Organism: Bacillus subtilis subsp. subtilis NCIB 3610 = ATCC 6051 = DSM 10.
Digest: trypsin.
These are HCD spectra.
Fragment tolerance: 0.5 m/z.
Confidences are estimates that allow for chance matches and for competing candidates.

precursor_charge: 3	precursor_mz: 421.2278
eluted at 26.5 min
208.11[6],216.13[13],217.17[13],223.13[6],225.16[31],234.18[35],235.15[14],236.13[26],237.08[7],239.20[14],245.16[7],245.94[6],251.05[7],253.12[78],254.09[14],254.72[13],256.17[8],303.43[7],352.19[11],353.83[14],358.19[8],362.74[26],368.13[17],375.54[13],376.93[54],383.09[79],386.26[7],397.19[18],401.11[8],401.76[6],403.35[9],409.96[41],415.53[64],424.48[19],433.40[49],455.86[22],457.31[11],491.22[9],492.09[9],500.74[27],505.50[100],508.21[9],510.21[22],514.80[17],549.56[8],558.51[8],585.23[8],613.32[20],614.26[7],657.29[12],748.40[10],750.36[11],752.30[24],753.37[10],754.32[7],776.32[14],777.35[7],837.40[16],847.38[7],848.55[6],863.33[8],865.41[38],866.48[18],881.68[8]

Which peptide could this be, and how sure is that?
* DHVRPFLYSK 0.99

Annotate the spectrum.
505.50 y8^2
383.09 y9^3
253.12 b2
415.53 precursor-18^3
376.93 b6^2
433.40 b7^2
865.41 b7
234.18 y2
225.16 a2
752.30 b6
510.21 y4
455.86 y7^2
397.19 y3
866.48 b7 iso1
514.80 b8^2
254.72 b4^2
216.13 y2-18
657.29 y5
352.19 b3
753.37 b6 iso1
491.22 b4-17
508.21 b4
558.51 b9^2
847.38 b7-18

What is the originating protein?
Post-transcriptional regulator ComN (comN, O32049), residues 11 to 20.

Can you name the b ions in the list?
b2, b3, b4, b6, b7, b8 and b9.

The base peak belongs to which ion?
The signal at m/z 505.50 is annotated y8^2: the last 8 residues (VRPFLYSK), charge 2+.